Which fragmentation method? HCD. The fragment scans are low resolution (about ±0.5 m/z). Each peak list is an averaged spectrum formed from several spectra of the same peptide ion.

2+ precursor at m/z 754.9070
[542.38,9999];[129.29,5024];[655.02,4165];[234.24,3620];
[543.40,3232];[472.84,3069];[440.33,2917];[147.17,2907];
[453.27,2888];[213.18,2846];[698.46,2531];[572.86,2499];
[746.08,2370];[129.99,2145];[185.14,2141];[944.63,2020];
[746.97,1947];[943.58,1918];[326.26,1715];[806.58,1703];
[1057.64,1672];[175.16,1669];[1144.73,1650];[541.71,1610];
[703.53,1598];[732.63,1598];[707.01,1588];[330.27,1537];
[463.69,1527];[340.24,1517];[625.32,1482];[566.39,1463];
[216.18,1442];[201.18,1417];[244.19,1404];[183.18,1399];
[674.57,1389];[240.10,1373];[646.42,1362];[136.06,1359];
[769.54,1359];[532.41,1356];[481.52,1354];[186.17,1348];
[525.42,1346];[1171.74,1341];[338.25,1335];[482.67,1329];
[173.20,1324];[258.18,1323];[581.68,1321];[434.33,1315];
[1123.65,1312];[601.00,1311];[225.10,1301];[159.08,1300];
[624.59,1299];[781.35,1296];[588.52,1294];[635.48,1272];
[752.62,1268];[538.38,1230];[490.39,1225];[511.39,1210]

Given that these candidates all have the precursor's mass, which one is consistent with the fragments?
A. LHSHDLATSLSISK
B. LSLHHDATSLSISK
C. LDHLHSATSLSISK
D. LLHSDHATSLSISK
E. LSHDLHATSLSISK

(E)

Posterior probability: 0.99
Explained peaks:
y1-H2O	129.29
y12 2+	655.02
y2	234.24
y1	147.17
b4	453.27
y13 2+	698.46
precursor-H2O 2+	746.08
y9	943.58
y8	806.58
b10-H2O	1057.64
b11-H2O	1144.73
b6	703.53
y3-NH3	330.27
b5	566.39
y2-H2O	216.18
b2	201.18
b2-H2O	183.18
y11	1171.74
b3	338.25
a2	173.20
y4	434.33
a5	538.38